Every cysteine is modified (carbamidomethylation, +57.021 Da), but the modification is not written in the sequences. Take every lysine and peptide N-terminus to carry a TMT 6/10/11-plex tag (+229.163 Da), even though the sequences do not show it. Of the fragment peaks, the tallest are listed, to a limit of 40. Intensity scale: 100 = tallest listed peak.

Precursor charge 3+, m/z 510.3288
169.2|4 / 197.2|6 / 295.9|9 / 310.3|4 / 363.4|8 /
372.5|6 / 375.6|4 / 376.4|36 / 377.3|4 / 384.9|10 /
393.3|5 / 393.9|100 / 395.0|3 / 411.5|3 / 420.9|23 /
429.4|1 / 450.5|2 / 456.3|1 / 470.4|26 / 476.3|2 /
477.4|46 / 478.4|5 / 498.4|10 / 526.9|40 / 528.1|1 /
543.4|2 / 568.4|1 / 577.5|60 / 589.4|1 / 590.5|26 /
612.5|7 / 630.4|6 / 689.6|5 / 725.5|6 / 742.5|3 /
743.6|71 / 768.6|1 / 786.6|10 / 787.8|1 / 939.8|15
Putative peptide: DVVSIPVITK (0.99)
Modified residues: only the fixed ones
Molecular formula: C65[13C]8H127N13[15N]2O19
Calculated monoisotopic mass: 1527.9642 Da
Share of listed intensity explained: 91%
Bonds covered: 7 of 9
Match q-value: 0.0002
Source protein: dihydropyrimidine dehydrogenase (NADP(+)) (PAPYR_7651, A0ABQ8UI72)
Species: Paratrimastix pyriformis
Neutral mass: 1527.965 Da
Order not fixed by the main ion series: D1-V3
Explained peaks:
m/z 376.4: y1
m/z 477.4: y2
m/z 590.5: y3
m/z 295.9: y3^2
m/z 689.6: y4
m/z 786.6: y5
m/z 393.9: y5^2
m/z 543.4: b3
m/z 630.4: b4
m/z 743.6: b5
m/z 372.5: b5^2
m/z 420.9: b6^2
m/z 939.8: b7
m/z 470.4: b7^2
m/z 526.9: b8^2
m/z 577.5: b9^2
m/z 384.9: y5-H2O^2
m/z 612.5: b4-H2O
m/z 725.5: b5-H2O
m/z 363.4: b5-H2O^2
m/z 377.3: y1 13C
m/z 478.4: y2 13C

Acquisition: Sample source (organism): Paratrimastix pyriformis. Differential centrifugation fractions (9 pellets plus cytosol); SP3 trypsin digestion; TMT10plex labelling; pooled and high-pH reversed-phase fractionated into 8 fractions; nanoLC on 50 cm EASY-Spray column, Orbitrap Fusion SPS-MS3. Conditions of this sample: material: cells; tmt channels: differential centrifugation subcellular fractions (LOPIT). Protease: trypsin. The mass spectrometer used was Orbitrap Fusion, with CID as the fragmentation method. Fragment m/z values are accurate only to about 0.5.